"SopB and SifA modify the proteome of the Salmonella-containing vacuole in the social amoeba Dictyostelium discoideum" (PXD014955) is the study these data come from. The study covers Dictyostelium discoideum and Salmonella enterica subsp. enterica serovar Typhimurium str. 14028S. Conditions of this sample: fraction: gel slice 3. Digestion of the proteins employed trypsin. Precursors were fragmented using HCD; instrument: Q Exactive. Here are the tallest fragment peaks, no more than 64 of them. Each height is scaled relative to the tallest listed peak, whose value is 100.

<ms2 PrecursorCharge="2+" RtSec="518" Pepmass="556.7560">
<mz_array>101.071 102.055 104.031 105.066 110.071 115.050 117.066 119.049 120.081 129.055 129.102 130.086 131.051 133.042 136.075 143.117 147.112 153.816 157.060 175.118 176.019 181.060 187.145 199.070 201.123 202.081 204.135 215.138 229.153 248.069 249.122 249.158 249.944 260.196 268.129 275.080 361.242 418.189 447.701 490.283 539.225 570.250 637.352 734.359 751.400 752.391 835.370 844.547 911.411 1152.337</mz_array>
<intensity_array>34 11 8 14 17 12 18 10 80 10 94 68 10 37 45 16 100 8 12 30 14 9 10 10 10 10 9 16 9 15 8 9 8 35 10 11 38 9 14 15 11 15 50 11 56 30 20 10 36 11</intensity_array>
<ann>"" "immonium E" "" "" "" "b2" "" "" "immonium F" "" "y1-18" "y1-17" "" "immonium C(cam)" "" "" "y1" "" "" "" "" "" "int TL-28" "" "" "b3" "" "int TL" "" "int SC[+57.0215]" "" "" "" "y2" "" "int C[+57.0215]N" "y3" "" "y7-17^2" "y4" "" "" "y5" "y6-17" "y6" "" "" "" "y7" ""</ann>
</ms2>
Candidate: GGSC[+57.0215]NFETLK (secure, 99%)
Monoisotopic mass: 1111.4968 Da
Error: +0.6 ppm
Cleavages seen: 8 of 9
Organism: Dictyostelium discoideum
Observed mass: 1111.497 Da